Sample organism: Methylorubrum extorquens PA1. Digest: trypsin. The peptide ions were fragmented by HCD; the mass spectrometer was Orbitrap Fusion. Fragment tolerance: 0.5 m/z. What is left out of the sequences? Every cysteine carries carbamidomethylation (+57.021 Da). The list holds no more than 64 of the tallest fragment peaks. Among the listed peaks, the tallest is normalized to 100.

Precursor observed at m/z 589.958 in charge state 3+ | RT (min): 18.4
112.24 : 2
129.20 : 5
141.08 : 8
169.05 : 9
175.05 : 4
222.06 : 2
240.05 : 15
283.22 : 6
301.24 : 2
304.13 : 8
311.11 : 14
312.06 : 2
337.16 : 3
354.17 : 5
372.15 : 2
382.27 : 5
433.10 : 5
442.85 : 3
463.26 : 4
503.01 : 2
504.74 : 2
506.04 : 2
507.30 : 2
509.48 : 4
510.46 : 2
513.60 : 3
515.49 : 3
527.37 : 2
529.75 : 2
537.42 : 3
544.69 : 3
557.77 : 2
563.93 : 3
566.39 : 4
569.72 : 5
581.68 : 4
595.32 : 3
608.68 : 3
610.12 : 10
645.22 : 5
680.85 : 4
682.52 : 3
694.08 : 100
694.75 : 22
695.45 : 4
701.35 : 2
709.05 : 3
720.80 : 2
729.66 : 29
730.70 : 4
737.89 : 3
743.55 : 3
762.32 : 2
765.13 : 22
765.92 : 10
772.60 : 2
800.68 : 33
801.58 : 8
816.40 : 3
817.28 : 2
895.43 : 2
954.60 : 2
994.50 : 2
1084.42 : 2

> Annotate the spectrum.
  175.05 y1
  304.13 y2
  433.10 y3
  610.12 y11(2+)
  645.22 y12(2+)
  694.08 y13(2+)
  729.66 y14(2+)
  765.13 y15(2+)
  800.68 y16(2+)
  169.05 b2
  240.05 b3
  311.11 b4
  382.27 b5
  222.06 b3-H2O
  141.08 a2

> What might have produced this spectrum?
APAAAPAPTTAGRSDEER
Confidence: 99%

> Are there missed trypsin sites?
Count: 1. Location: after R13.

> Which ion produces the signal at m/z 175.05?
m/z 175.05, ion y1, the last residue (R), charge 1+.